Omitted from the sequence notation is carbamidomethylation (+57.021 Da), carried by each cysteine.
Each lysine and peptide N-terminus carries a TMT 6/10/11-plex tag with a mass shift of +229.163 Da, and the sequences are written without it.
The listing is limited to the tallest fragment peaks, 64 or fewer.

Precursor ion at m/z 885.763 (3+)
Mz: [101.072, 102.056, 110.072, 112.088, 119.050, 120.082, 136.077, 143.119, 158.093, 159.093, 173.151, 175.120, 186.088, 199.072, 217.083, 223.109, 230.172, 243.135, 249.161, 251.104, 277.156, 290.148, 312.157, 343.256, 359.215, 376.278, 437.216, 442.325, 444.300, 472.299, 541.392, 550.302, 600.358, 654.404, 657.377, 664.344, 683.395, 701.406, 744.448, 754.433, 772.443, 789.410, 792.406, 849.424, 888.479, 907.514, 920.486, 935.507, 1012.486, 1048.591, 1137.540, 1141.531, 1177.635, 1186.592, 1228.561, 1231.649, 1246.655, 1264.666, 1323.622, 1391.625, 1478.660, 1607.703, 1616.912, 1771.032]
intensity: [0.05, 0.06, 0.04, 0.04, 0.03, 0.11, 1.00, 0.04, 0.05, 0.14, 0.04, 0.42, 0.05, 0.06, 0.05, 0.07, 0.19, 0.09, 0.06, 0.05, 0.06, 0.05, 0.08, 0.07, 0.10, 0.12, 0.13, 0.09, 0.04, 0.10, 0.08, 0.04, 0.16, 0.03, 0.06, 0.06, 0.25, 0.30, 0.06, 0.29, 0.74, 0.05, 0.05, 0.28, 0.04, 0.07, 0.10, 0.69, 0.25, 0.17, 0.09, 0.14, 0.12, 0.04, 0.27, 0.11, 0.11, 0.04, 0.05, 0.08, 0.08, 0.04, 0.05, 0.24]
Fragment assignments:
136.077 → imm. Y
772.443 → b5
935.507 → b6
175.120 → y1
701.406 → b4
754.433 → b5-H2O
849.424 → y7
1228.561 → y10
683.395 → b4-H2O
1012.486 → y8
230.172 → intact tag
1048.591 → b7
600.358 → b3
1141.531 → y9
437.216 → y3
1177.635 → b8
1246.655 → b9-H2O
120.082 → imm. F
472.299 → b2
359.215 → b1
243.135 → int(LE)
1391.625 → y11
1478.660 → y12
223.109 → int(SY-CO)
907.514 → a6
199.072 → int(ES-H2O)
744.448 → a5
664.344 → y5
249.161 → int(YL-CO)
102.056 → imm. E
277.156 → int(YL)
290.148 → y2
186.088 → int(GQ)
101.072 → imm. Q
217.083 → int(ES)
251.104 → int(SY)
792.406 → y6
158.093 → y1-NH3
1607.703 → y13
550.302 → y4
112.088 → imm. R-NH3
444.300 → a2
1264.666 → b9
Likeliest peptide: EIQTAYLESYSEYGQNIFDR
How sure: 99%
Runners-up: n/a
Chemical formula: C116[13C]4H176N27[15N]O40; Intensity explained: 82%; From protein: Serine protein kinase (prkA, Q0K3C7); Precursor neutral mass: 2654.267 Da; Stretches of unproven order: none

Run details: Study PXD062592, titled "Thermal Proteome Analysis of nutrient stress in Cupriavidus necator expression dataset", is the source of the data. Taxonomy: Cupriavidus necator H16. The study examines how Cupriavidus necator H16 responds to nitrogen limitation, which induces PHA bioplastic production. Cells were grown 48 h in minimal gluconate medium with full or limited ammonium. They were compared by expression proteomics and by TMT-labelled thermal proteome profiling of intact cells across a heat gradient. Sample conditions: strain: H16; material: cells. The enzyme used for digestion was trypsin. Source instrument: Q Exactive. The peak lists were processed by MaxQuant, which moves fragments of known charge to their 1+ m/z.